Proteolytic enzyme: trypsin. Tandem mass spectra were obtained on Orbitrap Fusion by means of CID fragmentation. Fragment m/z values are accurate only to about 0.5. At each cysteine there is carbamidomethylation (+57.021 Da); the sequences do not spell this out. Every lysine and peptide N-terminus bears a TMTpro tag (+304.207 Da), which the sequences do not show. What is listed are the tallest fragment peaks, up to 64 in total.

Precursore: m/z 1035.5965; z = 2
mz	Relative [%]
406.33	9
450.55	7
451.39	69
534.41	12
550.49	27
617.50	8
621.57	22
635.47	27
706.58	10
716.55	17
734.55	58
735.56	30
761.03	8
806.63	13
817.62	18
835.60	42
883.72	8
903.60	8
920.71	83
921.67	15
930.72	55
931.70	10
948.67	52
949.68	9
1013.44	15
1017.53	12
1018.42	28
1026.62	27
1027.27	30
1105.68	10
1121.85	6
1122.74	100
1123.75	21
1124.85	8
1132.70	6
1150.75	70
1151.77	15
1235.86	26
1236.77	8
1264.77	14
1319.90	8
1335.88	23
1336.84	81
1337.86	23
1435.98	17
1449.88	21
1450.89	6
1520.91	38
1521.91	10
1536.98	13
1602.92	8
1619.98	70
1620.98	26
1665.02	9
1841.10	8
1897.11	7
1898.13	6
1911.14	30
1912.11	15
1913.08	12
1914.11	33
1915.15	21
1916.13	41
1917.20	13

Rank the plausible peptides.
{"TQTVTISDNANAVK": "high"}

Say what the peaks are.
451.39: y1, 550.49: y2, 621.57: y3, 735.56: y4, 806.63: y5, 920.71: y6, 1122.74: y8, 1235.86: y9, 1336.84: y10, 1435.98: y11, 1536.98: y12, 1665.02: y13, 406.33: b1, 534.41: b2, 635.47: b3, 734.55: b4, 835.60: b5, 948.67: b6, 1150.75: b8, 1264.77: b9, 1335.88: b10, 1449.88: b11, 1520.91: b12, 1619.98: b13, 903.60: y6-NH3, 1105.68: y8-NH3, 1319.90: y10-NH3, 617.50: b3-H2O, 716.55: b4-H2O, 817.62: b5-H2O, 930.72: b6-H2O, 1132.70: b8-H2O, 1602.92: b13-NH3, 706.58: a4, 1026.62: precursor-H2O++, 921.67: y6 13C, 949.68: b6 13C, 1123.75: y8 13C, 1151.77: b8 13C, 1337.86: y10 13C, 1450.89: b11 13C, 1521.91: b12 13C, 1620.98: b13 13C

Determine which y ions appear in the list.
y1, y2, y3, y4, y5, y6, y8, y9, y10, y11, y12 and y13.

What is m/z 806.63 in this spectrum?
Peak at m/z 806.63, assigned y5: the last 5 residues (ANAVK), charge 1+.

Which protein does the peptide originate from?
Protein 4.1 (EPB41, P11171), residues 734 to 747.